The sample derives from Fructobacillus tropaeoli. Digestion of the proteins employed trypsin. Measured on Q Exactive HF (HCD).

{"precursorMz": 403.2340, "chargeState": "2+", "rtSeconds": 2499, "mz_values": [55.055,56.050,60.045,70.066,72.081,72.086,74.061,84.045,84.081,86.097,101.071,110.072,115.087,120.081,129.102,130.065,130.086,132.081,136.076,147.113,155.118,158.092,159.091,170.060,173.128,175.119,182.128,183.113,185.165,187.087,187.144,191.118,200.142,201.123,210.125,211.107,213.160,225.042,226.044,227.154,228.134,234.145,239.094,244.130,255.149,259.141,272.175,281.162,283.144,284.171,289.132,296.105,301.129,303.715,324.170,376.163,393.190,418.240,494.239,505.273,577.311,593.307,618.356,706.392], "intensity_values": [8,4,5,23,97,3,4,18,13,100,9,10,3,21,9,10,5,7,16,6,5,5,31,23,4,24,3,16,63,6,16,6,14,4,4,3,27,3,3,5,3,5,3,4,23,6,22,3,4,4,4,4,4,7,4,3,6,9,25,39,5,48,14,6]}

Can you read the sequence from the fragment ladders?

Precursor: m/z 403.2340; charge: 2+; neutral mass: 804.453 Da.

Here is the y series, read from the C-terminus and starting from water plus a proton (19.018):
y1 175.119: +156.101 = R
y3 393.190: +218.071 = a gap, perhaps A + M(+15.99), or M + S
y4 494.239: +101.049 = T
y5 593.307: +99.068 = V
y6 706.392: +113.085 = L/I
Final y -> MH+: 99.07 = V

From these steps alone: VLVT<gap 218.071>R. L stands for leucine or isoleucine, which have the same mass.

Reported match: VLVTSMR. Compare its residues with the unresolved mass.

SM accounts for the 218.071 gap (calc. 218.073).
Total: 804.453 Da calculated, 804.453 Da from the precursor.

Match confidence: 98%
Annotation:
175.12,y1+
393.19,y3+
494.24,y4+
593.31,y5+
706.39,y6+
213.16,b2+
158.09,y1-NH3+
289.13,y2-NH3+
376.16,y3-NH3+
185.17,a2+
173.13,internal-VT-CO
183.11,internal-VT-H2O
201.12,internal-VT
60.05,imm S
72.08,imm V
74.06,imm T
86.10,imm L/I